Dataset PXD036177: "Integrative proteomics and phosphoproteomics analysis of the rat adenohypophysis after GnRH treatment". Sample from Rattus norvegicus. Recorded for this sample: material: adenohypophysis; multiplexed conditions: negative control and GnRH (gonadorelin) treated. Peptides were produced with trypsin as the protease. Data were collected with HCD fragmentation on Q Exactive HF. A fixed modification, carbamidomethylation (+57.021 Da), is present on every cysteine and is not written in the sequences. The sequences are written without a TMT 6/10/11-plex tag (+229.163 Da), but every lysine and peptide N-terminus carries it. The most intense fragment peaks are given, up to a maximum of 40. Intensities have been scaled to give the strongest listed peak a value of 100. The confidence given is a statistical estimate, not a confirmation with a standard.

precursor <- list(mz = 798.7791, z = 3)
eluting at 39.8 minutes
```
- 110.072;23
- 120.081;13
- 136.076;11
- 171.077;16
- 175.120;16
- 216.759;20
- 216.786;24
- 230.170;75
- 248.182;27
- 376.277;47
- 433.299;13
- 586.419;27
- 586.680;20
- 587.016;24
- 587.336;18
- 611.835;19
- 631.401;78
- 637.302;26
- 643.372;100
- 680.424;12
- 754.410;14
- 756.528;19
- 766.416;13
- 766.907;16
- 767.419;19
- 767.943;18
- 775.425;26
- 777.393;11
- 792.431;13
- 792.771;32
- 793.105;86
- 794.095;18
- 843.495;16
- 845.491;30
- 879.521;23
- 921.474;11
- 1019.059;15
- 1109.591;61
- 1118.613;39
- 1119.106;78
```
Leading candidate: EYDKDGNLRPWWK - 90%
Modifications: only the fixed ones; Elemental formula: C103[13C]12H171N24[15N]3O28; Error: +2.3 ppm; Intensity explained: 50%; Bond coverage: 4 of 12; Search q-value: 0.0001; From protein: Endothelin-converting enzyme 1 (Ece1, P42893); Location: 611-623; Species: Rattus norvegicus; Residues the ladder does not order: E1-D3, K4-D5, G6-R9, P10-W12
Peak identities:
```
- 110.072;23 "unknown"
- 120.081;13 "unknown"
- 136.076;11 "imm Y"
- 171.077;16 "unknown"
- 175.120;16 "unknown"
- 216.759;20 "unknown"
- 216.786;24 "unknown"
- 230.170;75 "whole tag"
- 248.182;27 "unknown"
- 376.277;47 "y1"
- 433.299;13 "unknown"
- 586.419;27 "unknown"
- 586.680;20 "y10^3+"
- 587.016;24 "y10^3+ 13C"
- 587.336;18 "unknown"
- 611.835;19 "unknown"
- 631.401;78 "unknown"
- 637.302;26 "b3"
- 643.372;100 "y8^2+"
- 680.424;12 "unknown"
- 754.410;14 "unknown"
- 756.528;19 "unknown"
- 766.416;13 "b9-H2O^2+"
- 766.907;16 "b9-NH3^2+"
- 767.419;19 "unknown"
- 767.943;18 "unknown"
- 775.425;26 "b9^2+"
- 777.393;11 "unknown"
- 792.431;13 "unknown"
- 792.771;32 "precursor-H2O^3+"
- 793.105;86 "precursor-NH3^3+"
- 794.095;18 "unknown"
- 843.495;16 "unknown"
- 845.491;30 "y4"
- 879.521;23 "y10^2+"
- 921.474;11 "unknown"
- 1019.059;15 "unknown"
- 1109.591;61 "b5"
- 1118.613;39 "unknown"
- 1119.106;78 "unknown"
```